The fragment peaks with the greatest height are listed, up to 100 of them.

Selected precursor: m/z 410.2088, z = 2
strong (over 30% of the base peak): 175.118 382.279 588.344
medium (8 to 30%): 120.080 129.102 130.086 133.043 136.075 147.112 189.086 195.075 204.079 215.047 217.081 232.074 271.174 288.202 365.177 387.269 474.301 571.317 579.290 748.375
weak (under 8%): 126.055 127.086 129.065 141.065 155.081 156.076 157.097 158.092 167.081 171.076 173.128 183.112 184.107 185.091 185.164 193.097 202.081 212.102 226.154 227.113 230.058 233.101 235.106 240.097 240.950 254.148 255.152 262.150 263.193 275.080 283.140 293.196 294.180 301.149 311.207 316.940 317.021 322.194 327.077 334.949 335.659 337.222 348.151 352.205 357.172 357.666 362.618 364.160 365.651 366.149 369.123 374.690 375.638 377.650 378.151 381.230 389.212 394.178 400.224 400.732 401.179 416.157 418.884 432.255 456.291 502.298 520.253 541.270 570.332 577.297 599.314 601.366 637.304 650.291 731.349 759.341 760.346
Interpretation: AC[Carbamidomethyl]NSVIR (very strong)
Mods: carbamidomethylation on C2 | Formula: C32H58N12O11S | Mass error: -4.7 ppm | Share of listed intensity explained: 40% | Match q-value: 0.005 | Source protein: Sarcoplasmic/endoplasmic reticulum calcium ATPase 1 (Atp2a1, Q8R429) | Position in protein: 470-476 | Observed mass: 818.403 Da | Termini: one end was not made by the enzyme | Order not shown by the fragments: none
Fragment matches: 133.04 (immonium C(cam)), 158.09 (y1-NH3), 175.12 (y1), 204.08 (a2), 232.07 (b2), 271.17 (y2-NH3), 283.14 (int NSV-H2O), 288.20 (y2), 301.15 (int NSV), 374.69 (y6++), 387.27 (y3), 456.29 (y4-H2O), 474.30 (y4), 570.33 (y5-H2O), 571.32 (y5-NH3), 588.34 (y5), 731.35 (y6-NH3), 748.38 (y6)

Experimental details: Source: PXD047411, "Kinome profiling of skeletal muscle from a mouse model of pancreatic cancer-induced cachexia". The analysed material came from Mus musculus. Recorded for this sample: strain: C57BL/6J; material: quadriceps muscle; extract: multiplexed kinase inhibitor bead enrichment. Protease used: trypsin. Fragmentation was carried out by HCD, with Q Exactive HF as the instrument.